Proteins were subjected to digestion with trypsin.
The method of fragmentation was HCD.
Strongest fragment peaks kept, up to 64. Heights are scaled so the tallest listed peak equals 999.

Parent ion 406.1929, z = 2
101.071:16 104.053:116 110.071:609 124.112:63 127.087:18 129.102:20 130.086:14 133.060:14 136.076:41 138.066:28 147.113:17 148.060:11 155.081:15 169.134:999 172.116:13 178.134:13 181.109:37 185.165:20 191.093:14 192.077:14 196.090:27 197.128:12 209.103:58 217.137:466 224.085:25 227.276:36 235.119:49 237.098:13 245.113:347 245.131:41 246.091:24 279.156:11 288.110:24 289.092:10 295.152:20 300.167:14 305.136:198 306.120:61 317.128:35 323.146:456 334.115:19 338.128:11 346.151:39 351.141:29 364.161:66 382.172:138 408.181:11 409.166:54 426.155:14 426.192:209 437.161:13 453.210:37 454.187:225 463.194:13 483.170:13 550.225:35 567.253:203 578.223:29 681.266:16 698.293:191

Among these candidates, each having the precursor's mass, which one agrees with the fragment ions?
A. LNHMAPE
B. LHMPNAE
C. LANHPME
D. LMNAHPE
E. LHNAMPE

Choice D (LMNAHPE). How many b and y ions does each candidate match? 3 for A, 2 for B, 2 for C, 7 for D and 3 for E.

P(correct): 99%
Ions assigned: immonium M = 104.053, immonium H = 110.071, y1 = 148.060, internal AH-CO = 181.109, internal AH = 209.103, a2 = 217.137, internal HP = 235.119, y2 = 245.113, b2 = 245.131, internal MN = 246.091, internal MNA = 317.128, internal NAH = 323.146, y3-H2O = 364.161, y3 = 382.172, y4 = 453.210, internal MNAH = 454.187, y5-NH3 = 550.225, y5 = 567.253, y6-NH3 = 681.266, y6 = 698.293